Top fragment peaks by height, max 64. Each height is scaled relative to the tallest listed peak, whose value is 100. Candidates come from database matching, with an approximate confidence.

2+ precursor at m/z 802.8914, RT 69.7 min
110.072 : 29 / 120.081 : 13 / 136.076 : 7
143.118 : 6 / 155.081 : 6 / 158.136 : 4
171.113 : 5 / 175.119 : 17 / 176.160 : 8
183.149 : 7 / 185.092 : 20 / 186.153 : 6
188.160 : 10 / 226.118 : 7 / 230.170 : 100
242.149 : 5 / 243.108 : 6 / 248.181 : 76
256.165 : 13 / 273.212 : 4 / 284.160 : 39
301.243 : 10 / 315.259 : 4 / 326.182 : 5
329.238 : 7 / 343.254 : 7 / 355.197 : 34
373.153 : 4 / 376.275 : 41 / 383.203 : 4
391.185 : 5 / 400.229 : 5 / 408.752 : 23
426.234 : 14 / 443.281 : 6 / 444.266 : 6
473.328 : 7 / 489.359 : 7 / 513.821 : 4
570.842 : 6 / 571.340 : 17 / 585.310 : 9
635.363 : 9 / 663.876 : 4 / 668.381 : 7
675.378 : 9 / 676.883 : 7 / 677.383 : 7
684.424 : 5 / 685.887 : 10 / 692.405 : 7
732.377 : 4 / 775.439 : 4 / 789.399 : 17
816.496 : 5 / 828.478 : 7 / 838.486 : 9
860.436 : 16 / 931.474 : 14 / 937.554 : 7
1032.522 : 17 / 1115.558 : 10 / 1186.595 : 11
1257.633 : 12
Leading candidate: (+42.01)-AAVAAM(+15.99)TAAGFGGAGPAR
Posterior probability: 0.99
Elemental formula: C68H109N21O22S
Calculated mass: 1603.7777 Da
Intensity explained: 36%
Backbone bonds with an ion: 12 of 17
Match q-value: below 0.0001
Precursor neutral mass: 1603.768 Da
Explained peaks:
mz,ion
175.119,y(1) +R
400.229,y(4) +GPA
585.310,y(7) +GGA
732.377,y(8) +F
789.399,y(9) +G
860.436,y(10) +A
931.474,y(11) +A
1032.522,y(12) +T
185.092,b(2) +(+42.01)-AA
284.160,b(3) +V
355.197,b(4) +A
426.234,b(5) +A
326.182,y(3)-NH3
383.203,y(4)-NH3
1115.558,y(13)-CH4SO
1186.595,y(14)-CH4SO
1257.633,y(15)-CH4SO
256.165,a(3)
226.118,int(AGP)
242.149,int(AVA)
243.108,int(GGAG)
120.081,F immonium

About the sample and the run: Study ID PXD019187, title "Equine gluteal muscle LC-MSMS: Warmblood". Derived from Equus caballus. The study asks which molecular changes drive myofibrillar myopathy (MFM) in Warmblood horses. Gluteus medius biopsies from 5 MFM and 4 control Warmblood horses were profiled by TMT10 quantitative proteomics alongside a separate mRNA-seq dataset. Proteolysis: trypsin. Instrument = Q Exactive HF.